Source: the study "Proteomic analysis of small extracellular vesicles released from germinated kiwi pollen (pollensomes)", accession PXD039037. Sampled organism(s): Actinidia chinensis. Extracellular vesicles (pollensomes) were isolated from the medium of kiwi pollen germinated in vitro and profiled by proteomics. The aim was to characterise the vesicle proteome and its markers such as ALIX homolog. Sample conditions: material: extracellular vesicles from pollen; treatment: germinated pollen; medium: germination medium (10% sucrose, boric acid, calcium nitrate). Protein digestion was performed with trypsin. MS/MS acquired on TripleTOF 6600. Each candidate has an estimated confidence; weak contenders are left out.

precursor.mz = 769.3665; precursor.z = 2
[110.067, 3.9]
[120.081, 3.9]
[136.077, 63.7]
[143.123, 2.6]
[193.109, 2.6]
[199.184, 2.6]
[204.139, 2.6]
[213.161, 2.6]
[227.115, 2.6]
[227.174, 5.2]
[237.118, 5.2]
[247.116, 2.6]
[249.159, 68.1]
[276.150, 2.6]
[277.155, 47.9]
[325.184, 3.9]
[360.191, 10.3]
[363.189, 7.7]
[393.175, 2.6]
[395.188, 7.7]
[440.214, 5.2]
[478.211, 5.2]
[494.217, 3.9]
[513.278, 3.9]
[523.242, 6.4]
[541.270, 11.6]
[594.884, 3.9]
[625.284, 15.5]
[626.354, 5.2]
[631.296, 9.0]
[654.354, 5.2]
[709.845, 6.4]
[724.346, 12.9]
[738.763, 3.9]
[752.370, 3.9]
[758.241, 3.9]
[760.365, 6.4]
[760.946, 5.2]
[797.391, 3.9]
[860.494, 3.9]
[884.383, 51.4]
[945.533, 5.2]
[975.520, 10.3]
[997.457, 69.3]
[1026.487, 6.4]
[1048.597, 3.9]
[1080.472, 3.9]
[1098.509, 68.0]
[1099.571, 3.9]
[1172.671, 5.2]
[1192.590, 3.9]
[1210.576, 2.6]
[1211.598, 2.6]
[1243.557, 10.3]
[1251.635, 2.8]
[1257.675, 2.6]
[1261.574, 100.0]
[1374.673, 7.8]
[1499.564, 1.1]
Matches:
  YLYTLC[+57.0215]VFDSEK [confident, 99%]
Calculated mass: 1536.7170 Da; Mass error: +0.9 ppm; Matched intensity: 78%; Cleavages seen: 10 of 11
Fragment ions: 120.081 = imm F, 136.077 = imm Y, 249.159 = a2, 276.150 = y2, 277.155 = b2, 363.189 = y3, 440.214 = b3, 478.211 = y4, 541.270 = b4, 625.284 = y5, 626.354 = a5, 631.296 = y10 2+, 654.354 = b5, 724.346 = y6, 760.365 = prec-H2O 2+, 884.383 = y7, 997.457 = y8, 1098.509 = y9, 1243.557 = y10-H2O, 1261.574 = y10, 1374.673 = y11